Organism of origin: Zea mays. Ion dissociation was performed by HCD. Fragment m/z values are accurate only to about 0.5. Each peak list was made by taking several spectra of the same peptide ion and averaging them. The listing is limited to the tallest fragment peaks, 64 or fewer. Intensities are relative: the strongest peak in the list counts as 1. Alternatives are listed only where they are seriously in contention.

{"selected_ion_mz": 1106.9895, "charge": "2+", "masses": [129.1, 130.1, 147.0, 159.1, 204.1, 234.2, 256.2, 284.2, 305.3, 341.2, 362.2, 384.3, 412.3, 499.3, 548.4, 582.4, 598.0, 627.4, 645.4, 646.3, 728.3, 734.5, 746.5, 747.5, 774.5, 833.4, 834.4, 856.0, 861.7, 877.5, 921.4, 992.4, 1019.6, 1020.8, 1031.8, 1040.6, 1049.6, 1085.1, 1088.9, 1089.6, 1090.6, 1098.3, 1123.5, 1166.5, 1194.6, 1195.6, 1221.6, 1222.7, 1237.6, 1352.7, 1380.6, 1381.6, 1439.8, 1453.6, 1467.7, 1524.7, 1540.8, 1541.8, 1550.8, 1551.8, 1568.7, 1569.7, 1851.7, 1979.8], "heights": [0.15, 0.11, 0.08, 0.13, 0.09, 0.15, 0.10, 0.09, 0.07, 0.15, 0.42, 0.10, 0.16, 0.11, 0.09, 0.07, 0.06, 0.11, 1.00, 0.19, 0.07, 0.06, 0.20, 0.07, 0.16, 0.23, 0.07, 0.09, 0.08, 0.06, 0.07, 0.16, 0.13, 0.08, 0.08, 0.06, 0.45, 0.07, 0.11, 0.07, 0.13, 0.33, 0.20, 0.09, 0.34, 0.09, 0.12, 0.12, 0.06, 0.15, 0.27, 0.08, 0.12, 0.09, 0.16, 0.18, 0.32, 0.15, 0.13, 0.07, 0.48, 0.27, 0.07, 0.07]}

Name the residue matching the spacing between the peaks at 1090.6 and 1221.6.
The gap equals 131.0 and corresponds to methionine (M), which has a residue mass of 131.0.

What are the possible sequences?
DGGGSERDFAMAWSTPWGASK (0.99)

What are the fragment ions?
y1-H2O+ (129.1) | y1+ (147.0) | imm(W) (159.1) | y2+ (234.2) | y3+ (305.3) | y4+ (362.2) | y5+ (548.4) | b12++ (598.0) | y6-H2O+ (627.4) | y6+ (645.4) | y6+ 13C (646.3) | y7-H2O+ (728.3) | b14++ (734.5) | y7+ (746.5) | y7+ 13C (747.5) | b8+ (774.5) | y8+ (833.4) | y8+ 13C (834.4) | y15++ (856.0) | b9+ (921.4) | b10+ (992.4) | y9+ (1019.6) | y9+ 13C (1020.8) | y20-H2O++ (1040.6) | y20++ (1049.6) | y10+ (1090.6) | parent-H2O++ (1098.3) | b11+ (1123.5) | a12+ (1166.5) | b12+ (1194.6) | b12+ 13C (1195.6) | y11+ (1221.6) | y11+ 13C (1222.7) | b13+ (1380.6) | b13+ 13C (1381.6) | y13+ (1439.8) | b14+ (1467.7) | b15-H2O+ (1550.8) | b15+ (1568.7) | b15+ 13C (1569.7) | b17+ (1851.7) | b19+ (1979.8)